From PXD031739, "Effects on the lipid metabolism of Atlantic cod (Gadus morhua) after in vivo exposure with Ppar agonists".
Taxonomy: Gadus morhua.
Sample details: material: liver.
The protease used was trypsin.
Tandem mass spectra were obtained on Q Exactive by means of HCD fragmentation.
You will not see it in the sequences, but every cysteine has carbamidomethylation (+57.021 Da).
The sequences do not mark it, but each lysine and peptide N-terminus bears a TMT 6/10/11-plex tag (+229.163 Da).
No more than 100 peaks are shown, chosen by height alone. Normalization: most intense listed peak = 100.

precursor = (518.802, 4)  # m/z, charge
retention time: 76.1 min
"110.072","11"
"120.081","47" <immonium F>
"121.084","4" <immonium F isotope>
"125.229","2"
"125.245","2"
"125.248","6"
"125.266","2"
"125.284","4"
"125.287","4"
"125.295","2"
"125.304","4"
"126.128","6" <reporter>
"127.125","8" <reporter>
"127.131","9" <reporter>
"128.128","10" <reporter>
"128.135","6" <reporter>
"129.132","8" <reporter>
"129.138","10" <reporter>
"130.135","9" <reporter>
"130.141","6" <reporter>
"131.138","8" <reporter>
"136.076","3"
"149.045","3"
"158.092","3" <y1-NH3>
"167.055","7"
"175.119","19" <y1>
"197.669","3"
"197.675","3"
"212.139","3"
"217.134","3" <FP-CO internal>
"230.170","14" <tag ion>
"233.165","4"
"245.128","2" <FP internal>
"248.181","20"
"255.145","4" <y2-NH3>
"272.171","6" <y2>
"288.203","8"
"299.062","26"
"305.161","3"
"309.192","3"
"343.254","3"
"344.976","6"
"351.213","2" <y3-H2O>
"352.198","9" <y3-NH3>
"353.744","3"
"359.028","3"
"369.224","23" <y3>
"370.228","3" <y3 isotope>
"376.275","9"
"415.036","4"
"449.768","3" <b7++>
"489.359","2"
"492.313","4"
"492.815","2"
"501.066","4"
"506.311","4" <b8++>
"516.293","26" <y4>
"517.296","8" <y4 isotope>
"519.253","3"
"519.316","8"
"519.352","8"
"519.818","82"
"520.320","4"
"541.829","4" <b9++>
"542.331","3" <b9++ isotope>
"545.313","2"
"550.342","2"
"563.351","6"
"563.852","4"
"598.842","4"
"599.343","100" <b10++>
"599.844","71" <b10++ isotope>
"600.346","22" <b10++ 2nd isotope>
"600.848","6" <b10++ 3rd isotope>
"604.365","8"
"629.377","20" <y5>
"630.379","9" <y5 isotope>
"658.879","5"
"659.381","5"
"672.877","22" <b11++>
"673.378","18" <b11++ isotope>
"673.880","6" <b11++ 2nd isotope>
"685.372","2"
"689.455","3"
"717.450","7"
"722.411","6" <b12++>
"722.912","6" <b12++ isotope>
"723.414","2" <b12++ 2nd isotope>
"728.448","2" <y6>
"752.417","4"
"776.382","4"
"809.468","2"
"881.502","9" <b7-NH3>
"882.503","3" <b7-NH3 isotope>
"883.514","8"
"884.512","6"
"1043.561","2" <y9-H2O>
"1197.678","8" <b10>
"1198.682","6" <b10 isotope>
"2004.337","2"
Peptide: STRPGVAIADFVIFPPR
Match confidence: strong
Mods: only the fixed ones; Monoisotopic mass: 2071.1781 Da; Intensity explained: 63%; Bond coverage: 10 of 16; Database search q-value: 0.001; Observed mass: 2071.179 Da; Residues whose order the peaks leave open: S1-A7